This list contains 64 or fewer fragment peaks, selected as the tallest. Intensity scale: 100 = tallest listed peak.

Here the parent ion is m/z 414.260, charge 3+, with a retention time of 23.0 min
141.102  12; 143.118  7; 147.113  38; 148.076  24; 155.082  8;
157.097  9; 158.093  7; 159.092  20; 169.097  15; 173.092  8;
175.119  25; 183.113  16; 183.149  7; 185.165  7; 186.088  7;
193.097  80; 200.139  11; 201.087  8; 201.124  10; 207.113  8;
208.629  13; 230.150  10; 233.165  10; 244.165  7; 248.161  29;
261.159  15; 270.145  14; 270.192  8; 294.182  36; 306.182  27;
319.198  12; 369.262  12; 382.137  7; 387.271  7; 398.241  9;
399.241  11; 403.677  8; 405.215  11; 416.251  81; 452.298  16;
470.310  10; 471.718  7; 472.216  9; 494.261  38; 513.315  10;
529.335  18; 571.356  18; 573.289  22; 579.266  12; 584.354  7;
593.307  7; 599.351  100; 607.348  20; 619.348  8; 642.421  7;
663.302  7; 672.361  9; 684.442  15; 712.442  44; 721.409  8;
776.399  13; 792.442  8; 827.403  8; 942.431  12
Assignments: y1 = 147.113, y4++ = 208.629, y2-H2O = 230.150, y2 = 248.161, PAT internal = 270.145, b2 = 270.192, y3 = 319.198, b3 = 369.262, y4-H2O = 398.241, y4 = 416.251, b4-H2O = 452.298, b4 = 470.310, y5 = 529.335, a5 = 571.356, b5 = 599.351, y6 = 642.421, a6 = 684.442, b6 = 712.442
Leading candidate: RIVTEILPATK
Confidence: 99%
Formula: C56H101N15O16
Theoretical neutral mass: 1239.7551 Da
From protein: Peptide methionine sulfoxide reductase A4, chloroplastic (MSR4, P54150)
Protein positions: 212-222
Observed mass: 1239.758 Da

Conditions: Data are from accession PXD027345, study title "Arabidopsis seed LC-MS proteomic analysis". The sample under study is from Arabidopsis thaliana. The sample: strain: Columbia-0; material: germinating seeds; genotype: wild type; extract: total protein, chloroform/methanol precipitation, tryptic digest. Digestion of the proteins employed trypsin. Acquired on Q Exactive HF with HCD.